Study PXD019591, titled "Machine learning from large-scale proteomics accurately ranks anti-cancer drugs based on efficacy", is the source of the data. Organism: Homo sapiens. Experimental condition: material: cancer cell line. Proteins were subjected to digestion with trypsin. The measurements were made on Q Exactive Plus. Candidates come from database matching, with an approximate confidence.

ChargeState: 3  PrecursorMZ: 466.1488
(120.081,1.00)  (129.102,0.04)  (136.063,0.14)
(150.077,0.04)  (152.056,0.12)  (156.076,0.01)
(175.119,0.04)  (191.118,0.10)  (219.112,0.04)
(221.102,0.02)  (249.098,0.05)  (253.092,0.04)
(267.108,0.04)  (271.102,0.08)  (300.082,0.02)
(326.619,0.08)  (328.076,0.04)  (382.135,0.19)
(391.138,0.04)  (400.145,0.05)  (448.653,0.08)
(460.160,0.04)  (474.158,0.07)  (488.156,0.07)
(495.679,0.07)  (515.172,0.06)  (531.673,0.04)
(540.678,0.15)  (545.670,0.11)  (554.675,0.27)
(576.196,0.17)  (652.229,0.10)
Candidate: FAS(ph)DDEHDEHD (very strong, 99%)
Modified residues: phosphorylation on S3
Formula: C53H70N15O28P
Precursor mass error: -0.5 ppm
Intensity explained: 67%
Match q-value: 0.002
Taxon: Homo sapiens
Precursor neutral mass: 1395.425 Da
Termini: one end was not made by the enzyme
Order not fixed by the main ion series: F1-A2, S3-D4, H10-D11
Ions assigned:
- 271.102: y2
- 400.145: y3
- 515.172: y4
- 652.229: y5
- 326.619: y5 2+
- 391.138: y6 2+
- 448.653: y7 2+
- 219.112: b2
- 253.092: y2-H2O
- 382.135: y3-H2O
- 540.678: y9-H3PO4 2+
- 576.196: y10-H3PO4 2+
- 191.118: a2
- 249.098: int(EH-H2O)
- 267.108: int(EH)
- 120.081: imm. F